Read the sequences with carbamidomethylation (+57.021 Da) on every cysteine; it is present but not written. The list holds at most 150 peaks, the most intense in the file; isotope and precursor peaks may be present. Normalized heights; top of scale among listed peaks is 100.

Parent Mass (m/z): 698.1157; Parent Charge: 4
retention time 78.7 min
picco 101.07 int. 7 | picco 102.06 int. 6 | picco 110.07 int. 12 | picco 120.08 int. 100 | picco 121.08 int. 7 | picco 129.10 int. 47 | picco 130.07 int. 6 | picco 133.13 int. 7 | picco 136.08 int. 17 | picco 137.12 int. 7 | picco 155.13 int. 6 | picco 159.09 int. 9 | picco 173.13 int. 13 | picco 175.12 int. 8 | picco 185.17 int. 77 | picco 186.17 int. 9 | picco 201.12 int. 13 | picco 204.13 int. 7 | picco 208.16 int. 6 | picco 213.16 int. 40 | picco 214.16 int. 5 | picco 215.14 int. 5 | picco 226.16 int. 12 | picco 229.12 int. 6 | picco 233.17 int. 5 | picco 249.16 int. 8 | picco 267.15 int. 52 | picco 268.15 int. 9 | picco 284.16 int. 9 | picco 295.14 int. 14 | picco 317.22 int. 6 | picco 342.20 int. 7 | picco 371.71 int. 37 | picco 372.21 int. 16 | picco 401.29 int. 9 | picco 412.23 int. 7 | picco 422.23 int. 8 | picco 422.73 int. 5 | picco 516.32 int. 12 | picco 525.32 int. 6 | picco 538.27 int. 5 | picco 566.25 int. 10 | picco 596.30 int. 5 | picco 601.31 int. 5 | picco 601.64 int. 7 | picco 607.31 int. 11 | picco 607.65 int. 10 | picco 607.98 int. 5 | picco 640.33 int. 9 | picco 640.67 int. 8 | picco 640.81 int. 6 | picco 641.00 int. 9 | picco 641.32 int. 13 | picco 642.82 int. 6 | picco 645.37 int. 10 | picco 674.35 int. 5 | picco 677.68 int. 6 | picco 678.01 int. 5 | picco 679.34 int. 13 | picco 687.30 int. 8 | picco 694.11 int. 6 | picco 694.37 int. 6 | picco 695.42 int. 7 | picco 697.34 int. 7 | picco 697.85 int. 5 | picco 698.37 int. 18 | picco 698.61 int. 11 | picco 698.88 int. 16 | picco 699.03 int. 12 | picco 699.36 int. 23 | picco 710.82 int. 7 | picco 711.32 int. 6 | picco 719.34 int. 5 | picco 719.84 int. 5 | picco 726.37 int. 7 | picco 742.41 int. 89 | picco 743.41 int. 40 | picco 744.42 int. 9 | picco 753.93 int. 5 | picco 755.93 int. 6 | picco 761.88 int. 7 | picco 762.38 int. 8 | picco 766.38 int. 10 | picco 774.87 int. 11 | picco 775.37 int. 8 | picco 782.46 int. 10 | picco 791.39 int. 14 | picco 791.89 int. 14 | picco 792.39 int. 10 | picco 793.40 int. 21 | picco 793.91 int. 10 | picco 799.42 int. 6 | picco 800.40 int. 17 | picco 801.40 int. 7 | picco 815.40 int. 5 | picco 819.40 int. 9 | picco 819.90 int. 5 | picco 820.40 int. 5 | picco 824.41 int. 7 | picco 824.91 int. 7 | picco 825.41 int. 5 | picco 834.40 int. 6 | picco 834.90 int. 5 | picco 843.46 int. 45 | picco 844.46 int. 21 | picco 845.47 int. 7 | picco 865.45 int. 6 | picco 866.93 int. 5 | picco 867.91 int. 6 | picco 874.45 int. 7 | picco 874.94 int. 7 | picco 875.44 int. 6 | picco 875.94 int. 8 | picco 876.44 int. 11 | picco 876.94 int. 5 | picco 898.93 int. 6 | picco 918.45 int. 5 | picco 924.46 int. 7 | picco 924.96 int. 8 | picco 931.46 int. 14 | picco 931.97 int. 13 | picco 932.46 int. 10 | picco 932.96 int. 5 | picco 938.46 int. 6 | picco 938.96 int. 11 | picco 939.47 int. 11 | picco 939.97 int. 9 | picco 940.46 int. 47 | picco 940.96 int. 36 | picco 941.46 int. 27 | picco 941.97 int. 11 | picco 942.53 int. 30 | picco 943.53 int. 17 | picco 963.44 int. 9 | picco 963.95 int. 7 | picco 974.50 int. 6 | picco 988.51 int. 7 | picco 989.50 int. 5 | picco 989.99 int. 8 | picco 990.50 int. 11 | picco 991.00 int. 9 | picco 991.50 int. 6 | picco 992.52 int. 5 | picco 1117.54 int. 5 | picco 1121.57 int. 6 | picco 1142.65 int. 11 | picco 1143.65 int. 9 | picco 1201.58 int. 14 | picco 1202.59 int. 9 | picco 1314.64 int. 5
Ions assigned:
| m/z | ion |
|---|---|
| 101.07 | imm(Q) |
| 102.06 | imm(E) |
| 120.08 | b2-H2O++ |
| 159.09 | imm(W) |
| 175.12 | y1 |
| 342.20 | int(DIL) |
| 371.71 | y6++ |
| 372.21 | y6++ 13C |
| 401.29 | y3 |
| 422.23 | y7++ |
| 422.73 | y7++ 13C |
| 516.32 | y4 |
| 538.27 | b8++ |
| 645.37 | y5 |
| 687.30 | b5 |
| 710.82 | b11++ |
| 711.32 | b11++ 13C |
| 742.41 | y6 |
| 743.41 | y6 13C |
| 744.42 | y6 13C2 |
| 774.87 | b12++ |
| 775.37 | b12++ 13C |
| 800.40 | b6 |
| 801.40 | b6 13C |
| 815.40 | b13-H2O++ |
| 824.41 | b13++ |
| 824.91 | b13++ 13C |
| 825.41 | b13++ 13C2 |
| 843.46 | y7 |
| 844.46 | y7 13C |
| 867.91 | b14++ |
| 924.46 | b15++ |
| 924.96 | b15++ 13C |
| 942.53 | y8 |
| 943.53 | y8 13C |
| 1142.65 | y10 |
| 1143.65 | y10 13C |
Hits:
#1 KQDEWIKFDDDKVSIVTPEDILR - 0.99
Modified residues: none
Monoisotopic mass: 2788.4283 Da
Intensity explained: 34%
Order taken from the database: K1-W5, K7-F8

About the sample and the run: organism=Homo sapiens. Sample details: extract: whole proteome; method: triplex SILAC (light/medium/heavy), basic reversed-phase fractionation, Q Exactive; silac mix: light DMSO, medium lenalidomide 1 uM, heavy lenalidomide 10 uM; fraction: 11. Digestion: trypsin. Precursors were fragmented using HCD.